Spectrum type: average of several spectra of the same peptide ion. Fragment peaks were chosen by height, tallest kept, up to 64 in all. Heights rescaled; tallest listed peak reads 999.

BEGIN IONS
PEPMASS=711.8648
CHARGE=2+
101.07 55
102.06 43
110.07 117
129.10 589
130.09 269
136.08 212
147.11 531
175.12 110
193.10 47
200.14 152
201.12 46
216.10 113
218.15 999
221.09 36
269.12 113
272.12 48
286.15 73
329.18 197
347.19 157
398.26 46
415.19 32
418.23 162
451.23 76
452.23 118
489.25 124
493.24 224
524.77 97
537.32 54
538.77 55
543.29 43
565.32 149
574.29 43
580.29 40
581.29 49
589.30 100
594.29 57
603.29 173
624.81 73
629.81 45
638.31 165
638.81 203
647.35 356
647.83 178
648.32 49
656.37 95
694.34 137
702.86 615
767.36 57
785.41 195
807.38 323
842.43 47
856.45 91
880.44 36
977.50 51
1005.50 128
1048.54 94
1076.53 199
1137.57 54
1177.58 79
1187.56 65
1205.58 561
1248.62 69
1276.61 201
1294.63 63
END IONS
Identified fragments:
218.15 y_2
702.86 precursor-H2O++
129.10 y_1-H2O
1205.58 b_10
147.11 y_1
647.35 y_11++
130.09 y_1-NH3
136.08 immonium Y
638.81 b_11++
1276.61 b_11
1076.53 b_9
329.18 y_3-H2O
785.41 b_6
603.29 b_10++
638.31 y_6
418.23 y_4
347.19 y_3
200.14 y_2-H2O
1005.50 b_8
269.12 b_2-NH3
656.37 b_5
1048.54 a_9
1177.58 a_10
286.15 b_2
1248.62 a_11
1187.56 b_10-H2O
594.29 b_10-H2O++
767.36 y_7
538.77 b_9++
1137.57 y_10
977.50 a_8
581.29 y_5
272.12 internal-AEA
193.10 internal-GY-CO
842.43 b_7
201.12 y_2-NH3
629.81 b_11-H2O++
543.29 b_4
102.06 a_1
221.09 internal-GY
880.44 y_8
415.19 b_3
Suggested sequence: EREKLEGYAEAK, confident, 99%
Monoisotopic mass: 1421.7151 Da; Intensity explained: 76%; Source protein: Valine--tRNA ligase (valS, P07118); Protein positions: 927-938

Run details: Origin (species): Escherichia coli. Fragmentation = HCD.